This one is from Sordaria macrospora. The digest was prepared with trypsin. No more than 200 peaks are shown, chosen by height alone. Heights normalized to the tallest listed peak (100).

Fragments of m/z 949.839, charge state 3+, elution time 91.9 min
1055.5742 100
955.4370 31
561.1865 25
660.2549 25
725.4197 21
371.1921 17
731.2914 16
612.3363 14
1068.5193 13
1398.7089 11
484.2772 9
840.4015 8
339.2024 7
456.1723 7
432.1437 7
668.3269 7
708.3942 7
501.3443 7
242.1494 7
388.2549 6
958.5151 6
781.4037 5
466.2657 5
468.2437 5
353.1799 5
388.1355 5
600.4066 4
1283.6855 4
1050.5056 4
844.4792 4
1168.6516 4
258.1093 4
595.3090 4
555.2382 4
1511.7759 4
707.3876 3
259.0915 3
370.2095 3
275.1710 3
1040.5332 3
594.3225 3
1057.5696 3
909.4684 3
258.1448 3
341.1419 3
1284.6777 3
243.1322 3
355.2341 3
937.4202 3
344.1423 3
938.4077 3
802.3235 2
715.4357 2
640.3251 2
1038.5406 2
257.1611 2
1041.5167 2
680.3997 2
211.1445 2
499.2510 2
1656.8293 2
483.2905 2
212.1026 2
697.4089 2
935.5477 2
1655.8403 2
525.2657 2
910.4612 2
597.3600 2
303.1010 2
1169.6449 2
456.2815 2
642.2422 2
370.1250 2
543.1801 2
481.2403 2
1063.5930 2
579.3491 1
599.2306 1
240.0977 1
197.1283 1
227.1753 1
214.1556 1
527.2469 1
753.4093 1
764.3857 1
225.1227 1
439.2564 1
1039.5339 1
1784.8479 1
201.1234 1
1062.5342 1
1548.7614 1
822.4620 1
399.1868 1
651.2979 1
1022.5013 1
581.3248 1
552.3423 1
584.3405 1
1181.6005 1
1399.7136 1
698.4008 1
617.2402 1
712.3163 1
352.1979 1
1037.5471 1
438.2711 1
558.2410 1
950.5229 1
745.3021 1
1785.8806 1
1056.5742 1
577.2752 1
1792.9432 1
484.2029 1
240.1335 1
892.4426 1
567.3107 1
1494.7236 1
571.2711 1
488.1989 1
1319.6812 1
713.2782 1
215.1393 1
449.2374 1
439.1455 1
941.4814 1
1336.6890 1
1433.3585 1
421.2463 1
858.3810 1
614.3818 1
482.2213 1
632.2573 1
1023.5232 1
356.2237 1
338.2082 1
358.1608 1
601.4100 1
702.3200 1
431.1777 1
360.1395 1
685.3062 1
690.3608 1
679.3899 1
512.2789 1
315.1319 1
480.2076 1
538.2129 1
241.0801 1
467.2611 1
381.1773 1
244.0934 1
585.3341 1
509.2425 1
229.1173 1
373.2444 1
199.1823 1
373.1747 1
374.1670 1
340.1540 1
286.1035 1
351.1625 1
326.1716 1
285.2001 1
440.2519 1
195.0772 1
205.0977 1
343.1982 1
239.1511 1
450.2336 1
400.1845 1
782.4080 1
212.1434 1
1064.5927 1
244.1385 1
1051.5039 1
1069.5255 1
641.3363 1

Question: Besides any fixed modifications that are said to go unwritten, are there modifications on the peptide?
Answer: Negative.

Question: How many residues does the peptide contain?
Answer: Peptide length = 25 residues.

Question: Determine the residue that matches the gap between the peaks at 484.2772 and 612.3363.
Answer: The gap equals 128.0591 and corresponds to glutamine (Q), which has a residue mass of 128.0586.

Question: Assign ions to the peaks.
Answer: 275.17 is y2+; 388.25 is y3+; 501.34 is y4+; 600.41 is y5+; 715.44 is y6+; 844.48 is y7+; 958.52 is y8+; 1055.57 is y9+; 1168.65 is y10+; 1283.69 is y11+; 1398.71 is y12+; 1511.78 is y13+; 1655.84 is y15+; 243.13 is b2+; 371.19 is b3+; 484.28 is b4+; 612.34 is b5+; 725.42 is b6+; 822.46 is b7+; 935.55 is b8+; 1336.69 is b12+; 1792.94 is b16+; 257.16 is y2-H2O+; 258.14 is y2-NH3+; 698.40 is y6-NH3+; 941.48 is y8-NH3+; 1037.55 is y9-H2O+; 1038.54 is y9-NH3+; 225.12 is b2-H2O+; 353.18 is b3-H2O+; 466.27 is b4-H2O+; 594.32 is b5-H2O+; 595.31 is b5-NH3+; 708.39 is b6-NH3+; 1319.68 is b12-NH3+; 215.14 is a2+; 343.20 is a3+; 456.28 is a4+; 584.34 is a5+; 199.18 is internal LL-CO; 201.12 is internal SL; 211.14 is internal IP; 212.10 is internal PN; 214.16 is internal QI-CO; 227.18 is internal LL; 229.12 is internal LD; 240.10 is internal EQ-H2O; 242.15 is internal QI; 244.09 is internal NE; 258.11 is internal EQ; 315.13 is internal QEG; 326.17 is internal DIP; 339.20 is internal QIP; 344.14 is internal LDD; 355.23 is internal IQI; 370.21 is internal QIQ; 431.18 is internal SLDD; 456.17 is internal PNED; 468.24 is internal PLQE; 483.29 is internal QIQI; 499.25 is internal EQIQ; 525.27 is internal PLQEG; 555.24 is internal PNEDV; 668.33 is internal PNEDVL; 244.14 is b2+ isotope; 601.41 is y5+ isotope; 1056.57 is y9+ isotope; 1169.64 is y10+ isotope; 1284.68 is y11+ isotope; 1399.71 is y12+ isotope

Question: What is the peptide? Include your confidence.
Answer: LEQIQIPLQEGSLDDIPNEDVLLQK [99%]